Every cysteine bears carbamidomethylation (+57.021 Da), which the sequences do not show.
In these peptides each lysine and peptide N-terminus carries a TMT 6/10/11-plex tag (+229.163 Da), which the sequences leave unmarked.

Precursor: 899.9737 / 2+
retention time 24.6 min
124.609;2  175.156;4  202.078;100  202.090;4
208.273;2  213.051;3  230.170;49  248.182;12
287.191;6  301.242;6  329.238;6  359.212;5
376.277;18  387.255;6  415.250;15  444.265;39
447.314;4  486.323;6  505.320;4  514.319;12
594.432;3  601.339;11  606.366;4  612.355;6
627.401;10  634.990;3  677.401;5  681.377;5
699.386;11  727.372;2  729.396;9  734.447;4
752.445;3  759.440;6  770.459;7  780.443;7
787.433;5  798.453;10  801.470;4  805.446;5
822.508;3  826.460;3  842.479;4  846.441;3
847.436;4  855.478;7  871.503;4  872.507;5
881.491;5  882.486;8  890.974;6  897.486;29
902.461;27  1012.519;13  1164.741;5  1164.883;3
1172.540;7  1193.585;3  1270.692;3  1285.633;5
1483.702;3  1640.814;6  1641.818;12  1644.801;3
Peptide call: GQVLCDGYATEK
Reliability: 99%
Modifications: only the fixed ones
Chemical formula: C72[13C]8H129N17[15N]2O25S
Measured neutral mass: 1797.933 Da
Annotation: [(230.170, "whole tag"), (287.191, "b1"), (376.277, "y1"), (387.255, "a2"), (415.250, "b2"), (486.323, "a3"), (505.320, "y2"), (514.319, "b3"), (606.366, "y3"), (627.401, "b4"), (677.401, "y4"), (759.440, "a5"), (787.433, "b5"), (890.974, "precursor-H2O^2"), (897.486, "y6"), (902.461, "b6"), (1012.519, "y7"), (1172.540, "y8"), (1193.585, "b9"), (1285.633, "y9")]

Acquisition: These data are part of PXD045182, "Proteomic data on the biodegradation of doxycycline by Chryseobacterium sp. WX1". Material from Chryseobacterium sp. P567 was analysed. The digestion used trypsin. Instrument and fragmentation method: Orbitrap Exploris 480, HCD.